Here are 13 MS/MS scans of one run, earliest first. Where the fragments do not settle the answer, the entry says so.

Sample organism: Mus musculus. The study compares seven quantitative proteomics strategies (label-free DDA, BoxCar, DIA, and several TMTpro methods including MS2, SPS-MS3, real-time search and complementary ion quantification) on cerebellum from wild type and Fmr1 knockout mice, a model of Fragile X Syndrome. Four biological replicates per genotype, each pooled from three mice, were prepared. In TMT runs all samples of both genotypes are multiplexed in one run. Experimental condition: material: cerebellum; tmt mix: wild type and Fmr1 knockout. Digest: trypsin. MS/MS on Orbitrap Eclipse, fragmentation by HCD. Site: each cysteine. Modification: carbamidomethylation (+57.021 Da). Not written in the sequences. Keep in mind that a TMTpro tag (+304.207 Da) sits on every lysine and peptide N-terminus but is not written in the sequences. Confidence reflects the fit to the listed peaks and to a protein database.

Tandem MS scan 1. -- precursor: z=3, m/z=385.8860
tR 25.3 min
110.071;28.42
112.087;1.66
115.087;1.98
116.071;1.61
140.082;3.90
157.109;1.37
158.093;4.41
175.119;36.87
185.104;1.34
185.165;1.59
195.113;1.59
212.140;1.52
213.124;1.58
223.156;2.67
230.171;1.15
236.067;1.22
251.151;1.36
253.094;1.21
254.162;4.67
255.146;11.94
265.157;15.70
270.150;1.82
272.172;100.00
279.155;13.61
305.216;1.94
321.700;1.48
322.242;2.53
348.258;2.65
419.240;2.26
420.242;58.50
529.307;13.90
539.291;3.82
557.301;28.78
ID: DHIVDPR
Reliability: 0.90
Order not shown by the fragments: I3-D5
Identified fragments:
110.071;28.42 = H immonium
112.087;1.66 = R-NH3 immonium
115.087;1.98 = ?
116.071;1.61 = ?
140.082;3.90 = ?
157.109;1.37 = y1-H2O
158.093;4.41 = y1-NH3
175.119;36.87 = y1
185.104;1.34 = ?
185.165;1.59 = ?
195.113;1.59 = ?
212.140;1.52 = ?
213.124;1.58 = ?
223.156;2.67 = int HI-CO
230.171;1.15 = ?
236.067;1.22 = ?
251.151;1.36 = int HI
253.094;1.21 = ?
254.162;4.67 = y2-H2O
255.146;11.94 = y2-NH3
265.157;15.70 = ?
270.150;1.82 = b2-H2O 2+
272.172;100.00 = y2
279.155;13.61 = b2 2+
305.216;1.94 = tag ion
321.700;1.48 = ?
322.242;2.53 = ?
348.258;2.65 = ?
419.240;2.26 = ?
420.242;58.50 = b1
529.307;13.90 = a2
539.291;3.82 = b2-H2O
557.301;28.78 = b2

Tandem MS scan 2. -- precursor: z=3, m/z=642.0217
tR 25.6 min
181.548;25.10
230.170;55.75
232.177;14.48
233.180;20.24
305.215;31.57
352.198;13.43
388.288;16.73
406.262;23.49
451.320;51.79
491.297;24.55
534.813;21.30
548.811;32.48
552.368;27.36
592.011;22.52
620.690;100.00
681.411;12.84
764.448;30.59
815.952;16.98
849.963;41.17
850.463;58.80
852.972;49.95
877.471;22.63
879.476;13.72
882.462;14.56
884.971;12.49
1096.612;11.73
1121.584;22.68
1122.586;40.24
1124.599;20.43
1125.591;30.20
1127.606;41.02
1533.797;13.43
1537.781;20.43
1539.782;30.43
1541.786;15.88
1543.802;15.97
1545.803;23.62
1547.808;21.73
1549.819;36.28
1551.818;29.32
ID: KEDDM[+15.9949]ETK
Reliability: 0.90
Order not shown by the fragments: K1-D3
Identified fragments:
181.548;25.10 = ?
230.170;55.75 = ?
232.177;14.48 = ?
233.180;20.24 = ?
305.215;31.57 = tag ion
352.198;13.43 = ?
388.288;16.73 = ?
406.262;23.49 = ?
451.320;51.79 = y1
491.297;24.55 = b3 2+
534.813;21.30 = ?
548.811;32.48 = b4 2+
552.368;27.36 = y2
592.011;22.52 = ?
620.690;100.00 = precursor-CH4SO 3+
681.411;12.84 = y3
764.448;30.59 = y4-CH4SO
815.952;16.98 = ?
849.963;41.17 = ?
850.463;58.80 = ?
852.972;49.95 = ?
877.471;22.63 = ?
879.476;13.72 = y5-CH4SO
882.462;14.56 = ?
884.971;12.49 = ?
1096.612;11.73 = b4
1121.584;22.68 = ?
1122.586;40.24 = ?
1124.599;20.43 = ?
1125.591;30.20 = ?
1127.606;41.02 = ?
1533.797;13.43 = ?
1537.781;20.43 = ?
1539.782;30.43 = ?
1541.786;15.88 = ?
1543.802;15.97 = ?
1545.803;23.62 = ?
1547.808;21.73 = ?
1549.819;36.28 = ?
1551.818;29.32 = ?

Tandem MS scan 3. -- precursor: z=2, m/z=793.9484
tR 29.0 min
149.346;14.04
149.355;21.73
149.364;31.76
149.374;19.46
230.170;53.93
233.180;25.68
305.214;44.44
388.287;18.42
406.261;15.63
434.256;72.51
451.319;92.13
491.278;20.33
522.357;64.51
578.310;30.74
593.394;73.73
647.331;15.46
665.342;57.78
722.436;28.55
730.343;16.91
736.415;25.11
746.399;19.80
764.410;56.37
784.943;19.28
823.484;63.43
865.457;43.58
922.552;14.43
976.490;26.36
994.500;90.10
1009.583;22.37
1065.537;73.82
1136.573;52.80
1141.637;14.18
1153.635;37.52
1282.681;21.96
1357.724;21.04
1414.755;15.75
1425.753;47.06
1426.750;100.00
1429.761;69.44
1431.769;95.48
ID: EGSSVTEAAK
Reliability: 0.99
Order not shown by the fragments: none
Identified fragments:
149.346;14.04 = ?
149.355;21.73 = ?
149.364;31.76 = ?
149.374;19.46 = ?
230.170;53.93 = ?
233.180;25.68 = ?
305.214;44.44 = tag ion
388.287;18.42 = ?
406.261;15.63 = a1
434.256;72.51 = b1
451.319;92.13 = y1
491.278;20.33 = b2
522.357;64.51 = y2
578.310;30.74 = b3
593.394;73.73 = y3
647.331;15.46 = b4-H2O
665.342;57.78 = b4
722.436;28.55 = y4
730.343;16.91 = ?
736.415;25.11 = a5
746.399;19.80 = b5-H2O
764.410;56.37 = b5
784.943;19.28 = precursor-H2O 2+
823.484;63.43 = y5
865.457;43.58 = b6
922.552;14.43 = y6
976.490;26.36 = b7-H2O
994.500;90.10 = b7
1009.583;22.37 = y7
1065.537;73.82 = b8
1136.573;52.80 = b9
1141.637;14.18 = ?
1153.635;37.52 = y9
1282.681;21.96 = ?
1357.724;21.04 = ?
1414.755;15.75 = ?
1425.753;47.06 = ?
1426.750;100.00 = ?
1429.761;69.44 = ?
1431.769;95.48 = ?

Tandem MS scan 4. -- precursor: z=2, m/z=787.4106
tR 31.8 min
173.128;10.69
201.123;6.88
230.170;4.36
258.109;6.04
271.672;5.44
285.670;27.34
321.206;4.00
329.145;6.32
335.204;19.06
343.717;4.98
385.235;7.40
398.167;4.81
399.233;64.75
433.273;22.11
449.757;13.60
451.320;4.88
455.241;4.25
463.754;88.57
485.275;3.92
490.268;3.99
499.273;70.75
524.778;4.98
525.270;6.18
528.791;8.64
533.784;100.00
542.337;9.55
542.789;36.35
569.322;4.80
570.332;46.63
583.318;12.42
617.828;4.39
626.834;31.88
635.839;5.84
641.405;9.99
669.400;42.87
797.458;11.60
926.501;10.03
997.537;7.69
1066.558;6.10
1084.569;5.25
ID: QHVQEASVSLGD
Reliability: 0.99
Order not shown by the fragments: V8-S9, L10-D12
Identified fragments:
173.128;10.69 = int SL-CO
201.123;6.88 = int SL
230.170;4.36 = ?
258.109;6.04 = int QE
271.672;5.44 = ?
285.670;27.34 = ?
321.206;4.00 = ?
329.145;6.32 = int QEA
335.204;19.06 = ?
343.717;4.98 = ?
385.235;7.40 = ?
398.167;4.81 = ?
399.233;64.75 = ?
433.273;22.11 = b1
449.757;13.60 = ?
451.320;4.88 = ?
455.241;4.25 = ?
463.754;88.57 = ?
485.275;3.92 = ?
490.268;3.99 = b6-H2O 2+
499.273;70.75 = b6 2+
524.778;4.98 = ?
525.270;6.18 = ?
528.791;8.64 = ?
533.784;100.00 = b7-H2O 2+
542.337;9.55 = a2
542.789;36.35 = b7 2+
569.322;4.80 = ?
570.332;46.63 = b2
583.318;12.42 = b8-H2O 2+
617.828;4.39 = ?
626.834;31.88 = b9-H2O 2+
635.839;5.84 = b9 2+
641.405;9.99 = a3
669.400;42.87 = b3
797.458;11.60 = b4
926.501;10.03 = b5
997.537;7.69 = b6
1066.558;6.10 = b7-H2O
1084.569;5.25 = b7

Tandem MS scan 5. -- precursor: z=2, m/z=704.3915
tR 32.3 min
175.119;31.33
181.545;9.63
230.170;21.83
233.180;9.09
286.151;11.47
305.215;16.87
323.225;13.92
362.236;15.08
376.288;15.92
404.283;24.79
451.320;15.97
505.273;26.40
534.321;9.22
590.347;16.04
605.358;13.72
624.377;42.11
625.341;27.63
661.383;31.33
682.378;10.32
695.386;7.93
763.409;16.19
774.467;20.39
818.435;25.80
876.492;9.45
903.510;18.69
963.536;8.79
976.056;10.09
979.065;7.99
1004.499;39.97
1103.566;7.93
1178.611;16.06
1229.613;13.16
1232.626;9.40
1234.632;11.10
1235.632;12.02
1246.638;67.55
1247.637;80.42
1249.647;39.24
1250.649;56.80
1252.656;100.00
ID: VGEAIETTQR
Reliability: 0.99
Order not shown by the fragments: G2-E3, T7-Q9
Identified fragments:
175.119;31.33 = y1
181.545;9.63 = ?
230.170;21.83 = ?
233.180;9.09 = ?
286.151;11.47 = y2-NH3
305.215;16.87 = tag ion
323.225;13.92 = ?
362.236;15.08 = ?
376.288;15.92 = a1
404.283;24.79 = b1
451.320;15.97 = ?
505.273;26.40 = y4
534.321;9.22 = ?
590.347;16.04 = b3
605.358;13.72 = ?
624.377;42.11 = ?
625.341;27.63 = ?
661.383;31.33 = b4
682.378;10.32 = ?
695.386;7.93 = precursor-H2O 2+
763.409;16.19 = ?
774.467;20.39 = b5
818.435;25.80 = y7
876.492;9.45 = ?
903.510;18.69 = b6
963.536;8.79 = ?
976.056;10.09 = ?
979.065;7.99 = ?
1004.499;39.97 = y9
1103.566;7.93 = ?
1178.611;16.06 = ?
1229.613;13.16 = ?
1232.626;9.40 = ?
1234.632;11.10 = ?
1235.632;12.02 = ?
1246.638;67.55 = ?
1247.637;80.42 = ?
1249.647;39.24 = ?
1250.649;56.80 = ?
1252.656;100.00 = ?

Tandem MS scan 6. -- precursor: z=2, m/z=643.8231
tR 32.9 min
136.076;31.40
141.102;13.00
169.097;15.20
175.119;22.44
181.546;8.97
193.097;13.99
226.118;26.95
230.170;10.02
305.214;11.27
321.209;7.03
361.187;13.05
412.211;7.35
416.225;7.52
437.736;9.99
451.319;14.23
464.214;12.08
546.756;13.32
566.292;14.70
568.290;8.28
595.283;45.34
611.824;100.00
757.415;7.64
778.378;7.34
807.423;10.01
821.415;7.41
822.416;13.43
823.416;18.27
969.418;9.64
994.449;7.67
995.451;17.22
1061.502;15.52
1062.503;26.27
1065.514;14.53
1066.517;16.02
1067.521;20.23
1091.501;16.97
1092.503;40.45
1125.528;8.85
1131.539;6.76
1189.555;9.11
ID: M[+15.9949]ELEAMSR
Reliability: 0.75
Could also be: MELEAM[+15.9949]SR (confidence 0.15)
Localization is not certain.
Identified fragments (best match):
136.076;31.40 = ?
141.102;13.00 = ?
169.097;15.20 = ?
175.119;22.44 = y1
181.546;8.97 = ?
193.097;13.99 = ?
226.118;26.95 = ?
230.170;10.02 = ?
305.214;11.27 = tag ion
321.209;7.03 = ?
361.187;13.05 = ?
412.211;7.35 = ?
416.225;7.52 = ?
437.736;9.99 = ?
451.319;14.23 = ?
464.214;12.08 = ?
546.756;13.32 = ?
566.292;14.70 = ?
568.290;8.28 = ?
595.283;45.34 = ?
611.824;100.00 = precursor-CH4SO 2+
757.415;7.64 = ?
778.378;7.34 = ?
807.423;10.01 = ?
821.415;7.41 = ?
822.416;13.43 = ?
823.416;18.27 = b4
969.418;9.64 = ?
994.449;7.67 = ?
995.451;17.22 = ?
1061.502;15.52 = ?
1062.503;26.27 = ?
1065.514;14.53 = ?
1066.517;16.02 = ?
1067.521;20.23 = ?
1091.501;16.97 = ?
1092.503;40.45 = ?
1125.528;8.85 = ?
1131.539;6.76 = ?
1189.555;9.11 = ?

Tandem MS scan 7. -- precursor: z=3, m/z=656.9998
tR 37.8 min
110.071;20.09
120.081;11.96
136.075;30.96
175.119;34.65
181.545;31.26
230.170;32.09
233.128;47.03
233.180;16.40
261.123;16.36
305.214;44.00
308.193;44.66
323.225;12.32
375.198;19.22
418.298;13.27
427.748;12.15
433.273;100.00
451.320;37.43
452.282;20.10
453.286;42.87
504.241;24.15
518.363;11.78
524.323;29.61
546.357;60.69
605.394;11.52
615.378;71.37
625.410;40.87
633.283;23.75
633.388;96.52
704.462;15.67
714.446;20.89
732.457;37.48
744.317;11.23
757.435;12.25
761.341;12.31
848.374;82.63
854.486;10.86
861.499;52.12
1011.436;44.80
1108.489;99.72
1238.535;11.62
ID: QLSVEPYSQEEAER
Reliability: 0.99
Order not shown by the fragments: A12-E13
Identified fragments:
110.071;20.09 = ?
120.081;11.96 = ?
136.075;30.96 = Y immonium
175.119;34.65 = y1
181.545;31.26 = ?
230.170;32.09 = ?
233.128;47.03 = int PY-CO
233.180;16.40 = ?
261.123;16.36 = int PY
305.214;44.00 = tag ion
308.193;44.66 = ?
323.225;12.32 = ?
375.198;19.22 = y3
418.298;13.27 = ?
427.748;12.15 = ?
433.273;100.00 = b1
451.320;37.43 = ?
452.282;20.10 = ?
453.286;42.87 = ?
504.241;24.15 = y4
518.363;11.78 = a2
524.323;29.61 = ?
546.357;60.69 = b2
605.394;11.52 = a3
615.378;71.37 = b3-H2O
625.410;40.87 = ?
633.283;23.75 = y5
633.388;96.52 = b3
704.462;15.67 = a4
714.446;20.89 = b4-H2O
732.457;37.48 = b4
744.317;11.23 = y6-NH3
757.435;12.25 = ?
761.341;12.31 = y6
848.374;82.63 = y7
854.486;10.86 = ?
861.499;52.12 = b5
1011.436;44.80 = y8
1108.489;99.72 = y9
1238.535;11.62 = ?

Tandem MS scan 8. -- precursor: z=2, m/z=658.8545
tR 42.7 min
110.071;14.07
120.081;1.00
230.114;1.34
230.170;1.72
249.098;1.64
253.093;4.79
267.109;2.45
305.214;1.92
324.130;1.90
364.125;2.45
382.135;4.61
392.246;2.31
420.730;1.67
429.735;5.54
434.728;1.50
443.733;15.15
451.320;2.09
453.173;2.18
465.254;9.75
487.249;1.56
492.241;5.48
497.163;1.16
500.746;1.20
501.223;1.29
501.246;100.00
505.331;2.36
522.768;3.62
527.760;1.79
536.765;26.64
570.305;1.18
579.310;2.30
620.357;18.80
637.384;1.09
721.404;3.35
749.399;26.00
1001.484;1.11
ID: SIDEHDAII
Reliability: 0.99
Order not shown by the fragments: none
Identified fragments:
110.071;14.07 = H immonium
120.081;1.00 = ?
230.114;1.34 = ?
230.170;1.72 = ?
249.098;1.64 = int EH-H2O
253.093;4.79 = int HD
267.109;2.45 = int EH
305.214;1.92 = tag ion
324.130;1.90 = int HDA
364.125;2.45 = int DEH-H2O
382.135;4.61 = int DEH
392.246;2.31 = b1
420.730;1.67 = ?
429.735;5.54 = ?
434.728;1.50 = b5-H2O 2+
443.733;15.15 = b5 2+
451.320;2.09 = ?
453.173;2.18 = int EHDA
465.254;9.75 = ?
487.249;1.56 = ?
492.241;5.48 = b6-H2O 2+
497.163;1.16 = int DEHD
500.746;1.20 = ?
501.223;1.29 = ?
501.246;100.00 = b6 2+
505.331;2.36 = b2
522.768;3.62 = ?
527.760;1.79 = b7-H2O 2+
536.765;26.64 = b7 2+
570.305;1.18 = ?
579.310;2.30 = ?
620.357;18.80 = b3
637.384;1.09 = ?
721.404;3.35 = a4
749.399;26.00 = b4
1001.484;1.11 = b6

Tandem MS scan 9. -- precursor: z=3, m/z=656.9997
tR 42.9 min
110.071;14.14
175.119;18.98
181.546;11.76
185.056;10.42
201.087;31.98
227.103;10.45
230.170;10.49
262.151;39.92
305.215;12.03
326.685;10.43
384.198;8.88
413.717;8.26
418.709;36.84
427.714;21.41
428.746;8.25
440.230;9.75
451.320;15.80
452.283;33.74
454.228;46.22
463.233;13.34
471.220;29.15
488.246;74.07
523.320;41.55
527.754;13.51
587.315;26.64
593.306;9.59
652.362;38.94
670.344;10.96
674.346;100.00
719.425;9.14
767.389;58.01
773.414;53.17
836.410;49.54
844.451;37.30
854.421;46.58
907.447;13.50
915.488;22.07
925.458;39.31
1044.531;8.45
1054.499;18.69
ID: FAEDSAEAAVSVPESR
Reliability: 0.99
Order not shown by the fragments: P13-E14
Identified fragments:
110.071;14.14 = ?
175.119;18.98 = y1
181.546;11.76 = ?
185.056;10.42 = ?
201.087;31.98 = int AE
227.103;10.45 = int PE
230.170;10.49 = ?
262.151;39.92 = y2
305.215;12.03 = tag ion
326.685;10.43 = ?
384.198;8.88 = ?
413.717;8.26 = ?
418.709;36.84 = ?
427.714;21.41 = ?
428.746;8.25 = ?
440.230;9.75 = ?
451.320;15.80 = ?
452.283;33.74 = b1
454.228;46.22 = ?
463.233;13.34 = ?
471.220;29.15 = y4-NH3
488.246;74.07 = y4
523.320;41.55 = b2
527.754;13.51 = ?
587.315;26.64 = y5
593.306;9.59 = ?
652.362;38.94 = b3
670.344;10.96 = ?
674.346;100.00 = y6
719.425;9.14 = ?
767.389;58.01 = b4
773.414;53.17 = y7
836.410;49.54 = b5-H2O
844.451;37.30 = y8
854.421;46.58 = b5
907.447;13.50 = b6-H2O
915.488;22.07 = y9
925.458;39.31 = b6
1044.531;8.45 = y10
1054.499;18.69 = b7

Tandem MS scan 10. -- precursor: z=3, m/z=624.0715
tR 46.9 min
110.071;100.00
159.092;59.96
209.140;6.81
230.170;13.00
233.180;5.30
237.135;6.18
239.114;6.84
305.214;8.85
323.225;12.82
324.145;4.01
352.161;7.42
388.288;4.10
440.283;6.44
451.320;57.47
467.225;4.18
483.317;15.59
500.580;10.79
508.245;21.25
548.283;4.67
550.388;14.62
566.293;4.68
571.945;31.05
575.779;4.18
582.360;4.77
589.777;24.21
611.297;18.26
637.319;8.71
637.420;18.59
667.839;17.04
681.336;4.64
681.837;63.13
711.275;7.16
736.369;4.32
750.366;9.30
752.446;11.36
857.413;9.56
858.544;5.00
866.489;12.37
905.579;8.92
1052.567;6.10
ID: LKDPLLMK
Reliability: 0.90
Order not shown by the fragments: L1-D3, P4-L6
Identified fragments:
110.071;100.00 = ?
159.092;59.96 = ?
209.140;6.81 = ?
230.170;13.00 = ?
233.180;5.30 = ?
237.135;6.18 = ?
239.114;6.84 = ?
305.214;8.85 = tag ion
323.225;12.82 = ?
324.145;4.01 = ?
352.161;7.42 = ?
388.288;4.10 = ?
440.283;6.44 = ?
451.320;57.47 = y1
467.225;4.18 = ?
483.317;15.59 = b3 2+
500.580;10.79 = ?
508.245;21.25 = ?
548.283;4.67 = ?
550.388;14.62 = ?
566.293;4.68 = ?
571.945;31.05 = ?
575.779;4.18 = ?
582.360;4.77 = y2
589.777;24.21 = ?
611.297;18.26 = ?
637.319;8.71 = ?
637.420;18.59 = ?
667.839;17.04 = ?
681.336;4.64 = ?
681.837;63.13 = ?
711.275;7.16 = ?
736.369;4.32 = ?
750.366;9.30 = ?
752.446;11.36 = ?
857.413;9.56 = ?
858.544;5.00 = ?
866.489;12.37 = ?
905.579;8.92 = y5
1052.567;6.10 = ?

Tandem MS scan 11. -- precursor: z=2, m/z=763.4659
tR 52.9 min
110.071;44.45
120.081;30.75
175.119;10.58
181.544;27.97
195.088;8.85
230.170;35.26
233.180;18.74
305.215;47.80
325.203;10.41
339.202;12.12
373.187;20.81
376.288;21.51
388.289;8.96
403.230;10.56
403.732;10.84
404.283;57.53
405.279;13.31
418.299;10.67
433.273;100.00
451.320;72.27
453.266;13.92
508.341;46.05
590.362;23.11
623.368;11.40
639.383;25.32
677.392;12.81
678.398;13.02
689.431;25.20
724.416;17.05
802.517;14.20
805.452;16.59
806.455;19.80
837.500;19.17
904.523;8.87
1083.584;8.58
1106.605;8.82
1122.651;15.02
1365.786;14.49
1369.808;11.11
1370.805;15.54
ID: VWVLTGDK
Reliability: 0.98
Order not shown by the fragments: G6-D7
Identified fragments:
110.071;44.45 = ?
120.081;30.75 = ?
175.119;10.58 = ?
181.544;27.97 = ?
195.088;8.85 = ?
230.170;35.26 = ?
233.180;18.74 = ?
305.215;47.80 = tag ion
325.203;10.41 = ?
339.202;12.12 = ?
373.187;20.81 = ?
376.288;21.51 = a1
388.289;8.96 = ?
403.230;10.56 = ?
403.732;10.84 = ?
404.283;57.53 = b1
405.279;13.31 = ?
418.299;10.67 = ?
433.273;100.00 = ?
451.320;72.27 = y1
453.266;13.92 = ?
508.341;46.05 = ?
590.362;23.11 = b2
623.368;11.40 = y3
639.383;25.32 = ?
677.392;12.81 = ?
678.398;13.02 = ?
689.431;25.20 = b3
724.416;17.05 = y4
802.517;14.20 = b4
805.452;16.59 = ?
806.455;19.80 = ?
837.500;19.17 = y5
904.523;8.87 = ?
1083.584;8.58 = ?
1106.605;8.82 = ?
1122.651;15.02 = y7
1365.786;14.49 = ?
1369.808;11.11 = ?
1370.805;15.54 = ?

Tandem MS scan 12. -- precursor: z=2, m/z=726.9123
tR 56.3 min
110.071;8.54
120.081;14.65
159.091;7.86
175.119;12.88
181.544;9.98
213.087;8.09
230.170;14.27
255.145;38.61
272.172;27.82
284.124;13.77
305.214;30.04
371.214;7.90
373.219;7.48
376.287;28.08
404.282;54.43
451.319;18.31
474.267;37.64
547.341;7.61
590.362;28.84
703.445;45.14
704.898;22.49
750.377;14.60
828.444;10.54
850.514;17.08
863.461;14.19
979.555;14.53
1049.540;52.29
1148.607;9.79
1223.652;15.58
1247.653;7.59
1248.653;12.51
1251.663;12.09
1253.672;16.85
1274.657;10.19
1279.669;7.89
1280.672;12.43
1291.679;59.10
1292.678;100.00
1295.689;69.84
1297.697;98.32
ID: VWLFETTPR
Reliability: 0.99
Order not shown by the fragments: none
Identified fragments:
110.071;8.54 = ?
120.081;14.65 = F immonium
159.091;7.86 = W immonium
175.119;12.88 = y1
181.544;9.98 = ?
213.087;8.09 = ?
230.170;14.27 = ?
255.145;38.61 = y2-NH3
272.172;27.82 = y2
284.124;13.77 = ?
305.214;30.04 = tag ion
371.214;7.90 = ?
373.219;7.48 = y3
376.287;28.08 = a1
404.282;54.43 = b1
451.319;18.31 = ?
474.267;37.64 = y4
547.341;7.61 = ?
590.362;28.84 = b2
703.445;45.14 = b3
704.898;22.49 = ?
750.377;14.60 = y6
828.444;10.54 = ?
850.514;17.08 = b4
863.461;14.19 = y7
979.555;14.53 = b5
1049.540;52.29 = y8
1148.607;9.79 = ?
1223.652;15.58 = ?
1247.653;7.59 = ?
1248.653;12.51 = ?
1251.663;12.09 = ?
1253.672;16.85 = ?
1274.657;10.19 = ?
1279.669;7.89 = ?
1280.672;12.43 = ?
1291.679;59.10 = ?
1292.678;100.00 = ?
1295.689;69.84 = ?
1297.697;98.32 = ?

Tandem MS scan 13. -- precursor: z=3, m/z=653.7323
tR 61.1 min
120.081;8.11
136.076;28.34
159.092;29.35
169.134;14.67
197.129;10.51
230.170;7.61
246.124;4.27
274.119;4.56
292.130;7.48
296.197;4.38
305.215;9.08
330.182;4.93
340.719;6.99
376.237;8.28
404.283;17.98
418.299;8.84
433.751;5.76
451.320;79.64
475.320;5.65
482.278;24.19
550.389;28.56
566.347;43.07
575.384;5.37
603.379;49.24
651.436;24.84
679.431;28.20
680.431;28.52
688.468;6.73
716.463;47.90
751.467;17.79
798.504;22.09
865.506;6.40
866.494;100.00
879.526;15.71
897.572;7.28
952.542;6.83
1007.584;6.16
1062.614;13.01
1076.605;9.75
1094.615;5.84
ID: VYLADPVVFTVK
Reliability: 0.99
Order not shown by the fragments: Y2-L3, P6-V7
Identified fragments:
120.081;8.11 = F immonium
136.076;28.34 = Y immonium
159.092;29.35 = ?
169.134;14.67 = int PV-CO
197.129;10.51 = int PV
230.170;7.61 = ?
246.124;4.27 = ?
274.119;4.56 = ?
292.130;7.48 = ?
296.197;4.38 = int PVV
305.215;9.08 = tag ion
330.182;4.93 = ?
340.719;6.99 = ?
376.237;8.28 = ?
404.283;17.98 = b1
418.299;8.84 = ?
433.751;5.76 = ?
451.320;79.64 = y1
475.320;5.65 = ?
482.278;24.19 = ?
550.389;28.56 = y2
566.347;43.07 = ?
575.384;5.37 = ?
603.379;49.24 = ?
651.436;24.84 = y3
679.431;28.20 = ?
680.431;28.52 = b3
688.468;6.73 = ?
716.463;47.90 = ?
751.467;17.79 = b4
798.504;22.09 = y4
865.506;6.40 = ?
866.494;100.00 = b5
879.526;15.71 = ?
897.572;7.28 = y5
952.542;6.83 = ?
1007.584;6.16 = ?
1062.614;13.01 = b7
1076.605;9.75 = ?
1094.615;5.84 = ?